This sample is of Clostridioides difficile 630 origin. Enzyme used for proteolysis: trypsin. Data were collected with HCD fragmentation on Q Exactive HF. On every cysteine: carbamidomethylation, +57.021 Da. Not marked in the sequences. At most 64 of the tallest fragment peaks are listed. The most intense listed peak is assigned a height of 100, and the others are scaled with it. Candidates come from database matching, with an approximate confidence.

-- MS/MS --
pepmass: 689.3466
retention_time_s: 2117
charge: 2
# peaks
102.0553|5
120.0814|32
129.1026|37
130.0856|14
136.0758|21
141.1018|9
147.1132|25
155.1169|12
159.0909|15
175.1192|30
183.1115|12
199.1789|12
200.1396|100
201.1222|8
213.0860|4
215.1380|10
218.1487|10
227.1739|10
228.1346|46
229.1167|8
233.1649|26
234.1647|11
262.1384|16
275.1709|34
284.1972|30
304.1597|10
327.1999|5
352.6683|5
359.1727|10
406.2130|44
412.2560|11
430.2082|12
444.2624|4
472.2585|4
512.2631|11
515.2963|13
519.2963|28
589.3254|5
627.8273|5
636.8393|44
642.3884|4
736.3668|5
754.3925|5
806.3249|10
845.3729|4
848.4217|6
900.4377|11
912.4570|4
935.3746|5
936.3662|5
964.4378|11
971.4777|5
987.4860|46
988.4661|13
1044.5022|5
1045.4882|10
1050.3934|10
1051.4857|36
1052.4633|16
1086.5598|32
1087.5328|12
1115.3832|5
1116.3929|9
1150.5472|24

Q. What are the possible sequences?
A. NIVSNNM[Oxidation]TALER
Reliability: 0.90

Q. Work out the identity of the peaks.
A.
y1 +R 175.1192
y2 +E 304.1597
y5 +TAL 589.3254
y6 +M[Oxidation] 736.3668
y8 +NN 964.4378
y9 +S 1051.4857
y10 +V 1150.5472
b2 +NI 228.1346
b3 +V 327.1999
y9-CH4SO 987.4860
a2 200.1396
immonium E 102.0553

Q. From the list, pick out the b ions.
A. b2 and b3.

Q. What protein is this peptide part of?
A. Thiamine biosynthesis protein ThiH (thiH, Q185U4), residues 440 to 451.

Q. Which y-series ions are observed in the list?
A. y1, y2, y5, y6, y8, y9 and y10.